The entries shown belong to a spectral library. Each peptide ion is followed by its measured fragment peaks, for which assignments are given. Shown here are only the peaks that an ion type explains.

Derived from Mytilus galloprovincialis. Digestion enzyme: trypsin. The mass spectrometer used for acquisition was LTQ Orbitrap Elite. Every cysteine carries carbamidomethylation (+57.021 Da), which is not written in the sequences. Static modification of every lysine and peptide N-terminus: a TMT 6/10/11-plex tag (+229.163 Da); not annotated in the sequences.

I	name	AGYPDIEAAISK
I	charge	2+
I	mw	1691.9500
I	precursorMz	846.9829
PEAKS
(230.170 100) "tag ion"
(273.212 13) "a1"
(301.207 16) "b1"
(358.228 39) "b2"
(376.275 23) "y1"
(463.307 48) "y2"
(493.296 48) "a3"
(521.292 44) "b3"
(576.390 15) "y3"
(647.424 15) "y4"
(718.465 16) "y5"
(733.372 80) "b5"
(960.581 16) "y7"
(975.492 30) "b7"
(1117.562 25) "b9"
(1172.667 74) "y9"
(1230.651 27) "b10"
Confidence in the match: 99%

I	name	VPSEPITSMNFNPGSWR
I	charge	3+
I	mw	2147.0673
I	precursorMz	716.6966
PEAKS
(104.053 8) "immonium M"
(120.081 9) "immonium F"
(175.119 10) "y1"
(230.170 20) "tag ion"
(262.118 6) "int(NF)"
(301.243 15) "a1"
(329.238 27) "b1"
(495.313 8) "b3-H2O"
(585.277 12) "y5-NH3"
(602.304 22) "y5"
(614.370 16) "a4"
(642.366 100) "b4"
(699.321 7) "y6-NH3"
(739.415 6) "b5"
(824.505 11) "a6"
(852.501 9) "b6"
(977.456 20) "y8"
(1195.527 12) "y10"
(1296.572 8) "y11"
Confidence in the match: 99%